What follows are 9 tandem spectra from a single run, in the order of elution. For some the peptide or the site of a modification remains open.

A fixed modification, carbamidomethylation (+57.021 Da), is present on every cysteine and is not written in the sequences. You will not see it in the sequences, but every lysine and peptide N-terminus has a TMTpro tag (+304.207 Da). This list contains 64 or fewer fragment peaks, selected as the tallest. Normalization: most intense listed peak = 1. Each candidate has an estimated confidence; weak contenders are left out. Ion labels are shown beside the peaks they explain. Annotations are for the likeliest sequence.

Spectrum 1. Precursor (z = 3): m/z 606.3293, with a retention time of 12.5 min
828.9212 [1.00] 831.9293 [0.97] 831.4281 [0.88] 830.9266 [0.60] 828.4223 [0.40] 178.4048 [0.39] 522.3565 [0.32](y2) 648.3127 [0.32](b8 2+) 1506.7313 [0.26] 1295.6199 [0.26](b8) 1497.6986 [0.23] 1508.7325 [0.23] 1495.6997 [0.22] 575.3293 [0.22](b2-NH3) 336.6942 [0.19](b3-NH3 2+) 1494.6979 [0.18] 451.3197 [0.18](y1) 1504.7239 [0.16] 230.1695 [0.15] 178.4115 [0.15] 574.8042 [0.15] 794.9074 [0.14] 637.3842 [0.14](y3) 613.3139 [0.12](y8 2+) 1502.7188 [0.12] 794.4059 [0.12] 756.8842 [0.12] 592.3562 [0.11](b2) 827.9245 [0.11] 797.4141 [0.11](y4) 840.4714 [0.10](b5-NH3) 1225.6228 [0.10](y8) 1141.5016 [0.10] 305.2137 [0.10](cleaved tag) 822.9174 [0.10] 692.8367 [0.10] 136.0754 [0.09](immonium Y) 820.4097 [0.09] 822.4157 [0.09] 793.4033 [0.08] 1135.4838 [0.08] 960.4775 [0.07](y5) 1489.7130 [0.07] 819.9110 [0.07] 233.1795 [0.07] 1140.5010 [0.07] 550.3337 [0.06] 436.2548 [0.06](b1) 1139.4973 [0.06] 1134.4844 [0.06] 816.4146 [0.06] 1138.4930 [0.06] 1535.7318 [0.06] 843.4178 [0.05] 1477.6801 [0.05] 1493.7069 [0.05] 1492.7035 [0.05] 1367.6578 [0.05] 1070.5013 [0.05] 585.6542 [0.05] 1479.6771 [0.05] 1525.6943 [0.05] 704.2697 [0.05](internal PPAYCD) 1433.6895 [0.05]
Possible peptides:
#1 MRPPAYCDAK [99%]
Molecular formula: C67[13C]14H131N17[15N]4O21S2
Calculated mass: 1815.9621 Da
Measured neutral mass: 1815.966 Da

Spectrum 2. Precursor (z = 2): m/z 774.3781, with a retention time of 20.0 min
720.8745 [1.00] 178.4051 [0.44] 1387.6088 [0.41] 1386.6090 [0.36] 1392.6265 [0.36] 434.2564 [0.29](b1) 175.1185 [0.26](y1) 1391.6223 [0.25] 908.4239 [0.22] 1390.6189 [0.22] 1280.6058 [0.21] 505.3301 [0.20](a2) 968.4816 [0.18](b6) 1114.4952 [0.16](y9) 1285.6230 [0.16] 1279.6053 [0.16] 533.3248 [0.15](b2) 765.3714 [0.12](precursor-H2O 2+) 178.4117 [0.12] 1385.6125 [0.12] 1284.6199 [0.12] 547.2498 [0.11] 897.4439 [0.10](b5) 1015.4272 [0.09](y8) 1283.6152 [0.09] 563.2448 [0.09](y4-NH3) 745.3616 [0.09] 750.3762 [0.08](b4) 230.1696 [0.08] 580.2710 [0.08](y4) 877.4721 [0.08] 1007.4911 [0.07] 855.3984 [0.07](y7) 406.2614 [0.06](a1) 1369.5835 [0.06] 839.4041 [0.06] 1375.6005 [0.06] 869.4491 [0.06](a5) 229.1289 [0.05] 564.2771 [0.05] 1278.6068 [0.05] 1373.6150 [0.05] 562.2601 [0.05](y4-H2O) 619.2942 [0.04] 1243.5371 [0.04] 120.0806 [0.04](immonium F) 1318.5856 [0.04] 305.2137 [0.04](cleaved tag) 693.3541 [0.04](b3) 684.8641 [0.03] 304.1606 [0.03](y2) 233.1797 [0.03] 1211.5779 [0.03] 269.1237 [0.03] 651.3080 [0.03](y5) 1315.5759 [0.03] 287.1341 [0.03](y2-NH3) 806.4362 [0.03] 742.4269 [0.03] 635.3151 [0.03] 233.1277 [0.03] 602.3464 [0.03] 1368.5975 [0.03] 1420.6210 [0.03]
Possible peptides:
#1 EVCGFAP[Oxidation]YER [75%]
Measured neutral mass: 1546.742 Da

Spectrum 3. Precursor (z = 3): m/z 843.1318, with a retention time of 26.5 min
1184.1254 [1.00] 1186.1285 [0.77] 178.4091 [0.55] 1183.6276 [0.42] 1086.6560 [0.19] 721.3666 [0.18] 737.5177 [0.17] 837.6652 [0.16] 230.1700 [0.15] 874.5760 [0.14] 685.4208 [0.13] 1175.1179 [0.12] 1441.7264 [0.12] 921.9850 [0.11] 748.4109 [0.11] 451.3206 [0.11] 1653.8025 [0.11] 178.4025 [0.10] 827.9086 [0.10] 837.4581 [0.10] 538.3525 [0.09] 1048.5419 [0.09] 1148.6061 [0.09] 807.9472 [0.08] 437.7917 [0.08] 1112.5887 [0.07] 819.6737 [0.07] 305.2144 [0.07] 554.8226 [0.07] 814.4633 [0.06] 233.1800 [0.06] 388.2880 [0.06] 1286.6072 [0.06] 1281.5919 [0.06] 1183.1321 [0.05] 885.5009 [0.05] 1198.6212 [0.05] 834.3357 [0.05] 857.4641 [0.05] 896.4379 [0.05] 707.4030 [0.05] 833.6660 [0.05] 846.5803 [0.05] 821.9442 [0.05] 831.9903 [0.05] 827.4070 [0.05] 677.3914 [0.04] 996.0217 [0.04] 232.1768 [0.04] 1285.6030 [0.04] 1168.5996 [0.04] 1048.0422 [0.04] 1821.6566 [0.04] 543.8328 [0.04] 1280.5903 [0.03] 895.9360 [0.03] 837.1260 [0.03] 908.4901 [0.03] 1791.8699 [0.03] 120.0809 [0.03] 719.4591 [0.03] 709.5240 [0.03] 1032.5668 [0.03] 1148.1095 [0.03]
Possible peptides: no reliable match
Measured neutral mass: 2526.374 Da

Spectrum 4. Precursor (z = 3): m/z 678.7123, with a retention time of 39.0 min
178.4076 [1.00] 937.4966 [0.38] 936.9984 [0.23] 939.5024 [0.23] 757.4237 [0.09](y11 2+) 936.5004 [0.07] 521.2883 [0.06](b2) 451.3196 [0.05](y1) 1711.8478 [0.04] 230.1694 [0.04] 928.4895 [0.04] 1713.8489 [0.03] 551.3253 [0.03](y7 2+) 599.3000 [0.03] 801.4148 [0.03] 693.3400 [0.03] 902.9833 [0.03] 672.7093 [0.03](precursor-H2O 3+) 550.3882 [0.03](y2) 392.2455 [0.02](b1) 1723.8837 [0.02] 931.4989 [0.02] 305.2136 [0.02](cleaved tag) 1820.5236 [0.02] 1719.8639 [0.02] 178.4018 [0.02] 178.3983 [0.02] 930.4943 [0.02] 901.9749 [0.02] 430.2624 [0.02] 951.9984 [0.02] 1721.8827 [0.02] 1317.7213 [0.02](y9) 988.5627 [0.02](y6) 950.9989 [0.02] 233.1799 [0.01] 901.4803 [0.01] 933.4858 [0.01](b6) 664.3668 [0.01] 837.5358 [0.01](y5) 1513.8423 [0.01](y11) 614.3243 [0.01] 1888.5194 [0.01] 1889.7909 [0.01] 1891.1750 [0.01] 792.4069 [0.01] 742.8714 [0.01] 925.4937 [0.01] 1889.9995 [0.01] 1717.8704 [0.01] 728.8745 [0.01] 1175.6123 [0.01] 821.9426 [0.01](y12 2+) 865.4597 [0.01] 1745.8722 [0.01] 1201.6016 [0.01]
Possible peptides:
#1 SEPVSEIETSVVK and a sodium ion in place of a proton (+21.982 Da), position not fixed by the fragments [40%]
Measured neutral mass: 2033.115 Da

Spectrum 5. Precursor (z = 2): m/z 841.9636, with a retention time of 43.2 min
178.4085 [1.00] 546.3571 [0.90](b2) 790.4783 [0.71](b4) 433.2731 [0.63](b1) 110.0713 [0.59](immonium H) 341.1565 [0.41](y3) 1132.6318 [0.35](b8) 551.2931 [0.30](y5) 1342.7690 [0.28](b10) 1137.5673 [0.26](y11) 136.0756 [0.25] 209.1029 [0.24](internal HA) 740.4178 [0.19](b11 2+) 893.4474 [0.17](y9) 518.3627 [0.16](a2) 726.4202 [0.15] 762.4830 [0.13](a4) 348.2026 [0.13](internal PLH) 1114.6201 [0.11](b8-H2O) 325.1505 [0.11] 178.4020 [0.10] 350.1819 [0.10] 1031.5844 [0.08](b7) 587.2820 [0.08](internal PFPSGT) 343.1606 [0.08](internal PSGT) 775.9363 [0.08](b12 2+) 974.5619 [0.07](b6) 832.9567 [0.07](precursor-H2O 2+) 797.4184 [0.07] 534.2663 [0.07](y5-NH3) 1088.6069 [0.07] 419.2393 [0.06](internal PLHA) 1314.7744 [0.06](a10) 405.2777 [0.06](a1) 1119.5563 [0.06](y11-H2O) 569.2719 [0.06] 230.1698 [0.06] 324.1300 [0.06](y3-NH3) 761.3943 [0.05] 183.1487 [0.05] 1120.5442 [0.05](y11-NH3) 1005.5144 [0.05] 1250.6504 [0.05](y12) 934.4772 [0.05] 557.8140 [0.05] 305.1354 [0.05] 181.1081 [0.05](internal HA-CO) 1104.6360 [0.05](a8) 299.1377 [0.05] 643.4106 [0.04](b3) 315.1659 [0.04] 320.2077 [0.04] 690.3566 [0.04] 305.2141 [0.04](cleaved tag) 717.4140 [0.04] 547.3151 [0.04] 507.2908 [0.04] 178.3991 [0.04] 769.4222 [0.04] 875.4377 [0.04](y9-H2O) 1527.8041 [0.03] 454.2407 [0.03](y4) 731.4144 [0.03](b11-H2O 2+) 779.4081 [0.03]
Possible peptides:
#1 QIPFPSGTPLHAN [99%]
Molecular formula: C71[13C]7H120N18[15N]2O21
Calculated mass: 1681.9112 Da
Measured neutral mass: 1681.913 Da

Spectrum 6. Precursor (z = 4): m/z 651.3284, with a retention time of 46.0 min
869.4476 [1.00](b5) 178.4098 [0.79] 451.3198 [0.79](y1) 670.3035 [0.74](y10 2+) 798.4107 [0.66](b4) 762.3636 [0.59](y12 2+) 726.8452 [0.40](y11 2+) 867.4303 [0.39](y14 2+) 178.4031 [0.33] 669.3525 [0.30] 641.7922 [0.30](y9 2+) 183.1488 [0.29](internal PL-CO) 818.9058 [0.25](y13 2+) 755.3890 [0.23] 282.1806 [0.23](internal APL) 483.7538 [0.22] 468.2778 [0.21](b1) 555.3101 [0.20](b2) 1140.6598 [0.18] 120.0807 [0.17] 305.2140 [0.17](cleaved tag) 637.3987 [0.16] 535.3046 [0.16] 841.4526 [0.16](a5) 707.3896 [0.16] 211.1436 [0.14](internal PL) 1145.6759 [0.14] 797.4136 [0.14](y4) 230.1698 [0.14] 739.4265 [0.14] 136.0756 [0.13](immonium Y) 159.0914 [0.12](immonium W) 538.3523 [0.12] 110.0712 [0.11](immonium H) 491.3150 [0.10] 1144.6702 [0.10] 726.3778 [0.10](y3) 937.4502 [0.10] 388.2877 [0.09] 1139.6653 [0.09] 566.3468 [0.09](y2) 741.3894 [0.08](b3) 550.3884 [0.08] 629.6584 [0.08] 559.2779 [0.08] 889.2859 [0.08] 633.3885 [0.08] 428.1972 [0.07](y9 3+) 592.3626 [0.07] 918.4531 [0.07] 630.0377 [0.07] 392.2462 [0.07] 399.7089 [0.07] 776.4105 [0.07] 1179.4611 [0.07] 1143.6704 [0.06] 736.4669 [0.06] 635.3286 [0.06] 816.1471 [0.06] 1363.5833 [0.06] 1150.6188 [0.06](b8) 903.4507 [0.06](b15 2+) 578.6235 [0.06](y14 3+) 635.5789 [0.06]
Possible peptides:
#1 YSWGAPLAIGPGGHDACDK plus a sodium ion in place of a proton (+21.982 Da), site not determined [90%]
Measured neutral mass: 2601.284 Da

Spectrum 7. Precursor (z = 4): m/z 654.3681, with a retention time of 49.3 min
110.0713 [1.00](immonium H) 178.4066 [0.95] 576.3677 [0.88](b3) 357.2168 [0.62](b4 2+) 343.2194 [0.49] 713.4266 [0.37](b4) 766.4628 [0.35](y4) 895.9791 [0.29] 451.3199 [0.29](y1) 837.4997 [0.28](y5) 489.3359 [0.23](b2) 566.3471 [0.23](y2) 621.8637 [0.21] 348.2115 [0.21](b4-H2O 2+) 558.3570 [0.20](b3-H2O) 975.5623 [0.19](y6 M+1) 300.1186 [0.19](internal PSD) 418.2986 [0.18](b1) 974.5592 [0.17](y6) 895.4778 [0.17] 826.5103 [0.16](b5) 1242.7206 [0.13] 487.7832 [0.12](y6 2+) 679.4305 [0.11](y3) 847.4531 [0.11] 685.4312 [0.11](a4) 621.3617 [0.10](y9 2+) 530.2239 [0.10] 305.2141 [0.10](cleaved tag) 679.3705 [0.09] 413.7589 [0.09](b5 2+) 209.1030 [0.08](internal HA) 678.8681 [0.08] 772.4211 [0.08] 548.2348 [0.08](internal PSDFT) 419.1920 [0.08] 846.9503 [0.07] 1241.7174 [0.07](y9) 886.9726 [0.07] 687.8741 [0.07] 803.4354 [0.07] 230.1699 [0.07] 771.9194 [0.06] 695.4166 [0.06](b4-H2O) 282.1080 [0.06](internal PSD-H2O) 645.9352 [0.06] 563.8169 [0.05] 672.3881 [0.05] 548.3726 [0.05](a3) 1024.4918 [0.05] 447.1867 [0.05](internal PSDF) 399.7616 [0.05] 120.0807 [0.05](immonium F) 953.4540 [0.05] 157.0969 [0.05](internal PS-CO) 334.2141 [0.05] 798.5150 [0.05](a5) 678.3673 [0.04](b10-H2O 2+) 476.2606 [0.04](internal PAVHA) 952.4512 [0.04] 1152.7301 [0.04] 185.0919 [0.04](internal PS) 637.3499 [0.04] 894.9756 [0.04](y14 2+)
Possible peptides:
#1 LASHLPSDFTPAVHASLDK [99%]
Molecular formula: C106[13C]14H190N26[15N]4O34
Calculated mass: 2613.4412 Da
Measured neutral mass: 2613.443 Da

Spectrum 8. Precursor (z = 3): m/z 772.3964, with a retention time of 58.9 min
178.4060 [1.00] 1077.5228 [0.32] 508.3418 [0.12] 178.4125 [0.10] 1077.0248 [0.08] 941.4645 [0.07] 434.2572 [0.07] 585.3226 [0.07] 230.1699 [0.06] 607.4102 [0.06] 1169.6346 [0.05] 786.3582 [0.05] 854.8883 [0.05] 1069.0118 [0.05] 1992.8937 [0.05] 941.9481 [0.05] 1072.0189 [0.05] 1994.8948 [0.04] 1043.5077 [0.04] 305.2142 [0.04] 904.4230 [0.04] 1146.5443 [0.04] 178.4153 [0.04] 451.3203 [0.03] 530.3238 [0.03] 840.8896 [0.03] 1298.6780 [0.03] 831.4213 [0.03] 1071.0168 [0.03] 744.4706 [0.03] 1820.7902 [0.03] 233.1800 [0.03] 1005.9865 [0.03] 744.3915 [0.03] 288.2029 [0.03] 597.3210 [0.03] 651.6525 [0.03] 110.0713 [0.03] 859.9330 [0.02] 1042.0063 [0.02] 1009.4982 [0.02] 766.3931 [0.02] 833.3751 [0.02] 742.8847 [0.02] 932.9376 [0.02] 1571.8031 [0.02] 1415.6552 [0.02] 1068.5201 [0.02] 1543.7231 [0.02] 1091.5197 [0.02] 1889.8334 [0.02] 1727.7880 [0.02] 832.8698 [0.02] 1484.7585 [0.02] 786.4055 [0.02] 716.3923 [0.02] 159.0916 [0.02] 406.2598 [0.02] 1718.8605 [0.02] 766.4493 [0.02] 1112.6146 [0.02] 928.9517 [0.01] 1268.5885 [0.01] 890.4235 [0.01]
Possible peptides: not identified
Measured neutral mass: 2314.167 Da

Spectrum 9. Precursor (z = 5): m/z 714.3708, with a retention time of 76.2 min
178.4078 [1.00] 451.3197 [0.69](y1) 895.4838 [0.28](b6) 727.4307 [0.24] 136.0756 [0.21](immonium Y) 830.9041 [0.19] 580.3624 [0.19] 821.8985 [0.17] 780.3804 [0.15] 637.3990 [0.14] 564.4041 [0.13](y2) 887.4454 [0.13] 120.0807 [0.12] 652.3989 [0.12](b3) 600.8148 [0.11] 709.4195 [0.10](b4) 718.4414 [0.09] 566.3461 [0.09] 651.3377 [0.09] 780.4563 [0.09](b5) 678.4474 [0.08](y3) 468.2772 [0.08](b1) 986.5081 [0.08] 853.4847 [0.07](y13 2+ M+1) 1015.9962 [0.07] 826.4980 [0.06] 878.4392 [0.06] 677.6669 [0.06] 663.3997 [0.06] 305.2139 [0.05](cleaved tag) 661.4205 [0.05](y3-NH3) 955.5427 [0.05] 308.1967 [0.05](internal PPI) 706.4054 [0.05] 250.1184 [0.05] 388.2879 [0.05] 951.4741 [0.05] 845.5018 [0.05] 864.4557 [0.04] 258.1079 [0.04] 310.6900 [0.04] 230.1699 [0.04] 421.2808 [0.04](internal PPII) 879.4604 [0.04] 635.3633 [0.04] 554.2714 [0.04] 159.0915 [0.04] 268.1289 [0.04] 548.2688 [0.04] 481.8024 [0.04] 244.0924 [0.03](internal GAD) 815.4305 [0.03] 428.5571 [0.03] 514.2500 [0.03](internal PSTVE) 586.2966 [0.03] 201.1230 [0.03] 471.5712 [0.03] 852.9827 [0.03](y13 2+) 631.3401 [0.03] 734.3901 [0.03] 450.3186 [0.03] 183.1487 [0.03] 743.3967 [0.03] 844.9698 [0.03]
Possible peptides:
#1 YLAGADPSTVEMCYPPIIQSGGNYNLK at M+1 [90%]
Molecular formula: C147[13C]14H250N34[15N]4O48S2
Calculated mass: 3565.8082 Da
Measured neutral mass: 3566.818 Da (M+1 peak)

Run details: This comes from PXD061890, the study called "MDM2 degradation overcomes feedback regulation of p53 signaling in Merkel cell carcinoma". Sample species: Homo sapiens. Digest: trypsin. Data were collected with HCD fragmentation on Orbitrap Fusion Lumos.